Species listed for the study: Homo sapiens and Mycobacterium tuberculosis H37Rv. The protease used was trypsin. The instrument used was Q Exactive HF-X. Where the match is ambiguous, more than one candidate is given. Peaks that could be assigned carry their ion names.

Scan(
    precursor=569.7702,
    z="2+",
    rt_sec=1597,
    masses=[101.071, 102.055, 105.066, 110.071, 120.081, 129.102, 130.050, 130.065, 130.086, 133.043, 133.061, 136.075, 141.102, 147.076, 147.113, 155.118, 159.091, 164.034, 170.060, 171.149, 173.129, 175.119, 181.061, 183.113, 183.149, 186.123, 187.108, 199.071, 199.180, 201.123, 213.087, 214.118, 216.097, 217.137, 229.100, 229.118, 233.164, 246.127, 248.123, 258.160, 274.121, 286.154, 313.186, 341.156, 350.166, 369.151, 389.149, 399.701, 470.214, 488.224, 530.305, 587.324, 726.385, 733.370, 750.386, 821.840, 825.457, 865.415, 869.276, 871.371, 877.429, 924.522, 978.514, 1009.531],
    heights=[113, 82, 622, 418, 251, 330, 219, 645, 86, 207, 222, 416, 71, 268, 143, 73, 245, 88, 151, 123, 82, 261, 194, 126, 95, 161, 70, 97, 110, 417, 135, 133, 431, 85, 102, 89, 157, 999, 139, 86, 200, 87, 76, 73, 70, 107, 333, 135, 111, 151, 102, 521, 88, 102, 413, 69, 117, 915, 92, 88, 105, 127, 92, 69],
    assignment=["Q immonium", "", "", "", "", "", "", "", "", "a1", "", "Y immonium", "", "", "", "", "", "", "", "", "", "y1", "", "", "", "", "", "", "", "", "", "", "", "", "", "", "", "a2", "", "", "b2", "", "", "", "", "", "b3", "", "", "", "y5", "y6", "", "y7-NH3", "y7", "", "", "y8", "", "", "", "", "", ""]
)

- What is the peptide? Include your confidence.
  #1 C[Carbamidomethyl]LDYGGGQLR (0.99)

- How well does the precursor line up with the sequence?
  From the calculated m/z, 569.7691, an error of +1.9 ppm follows.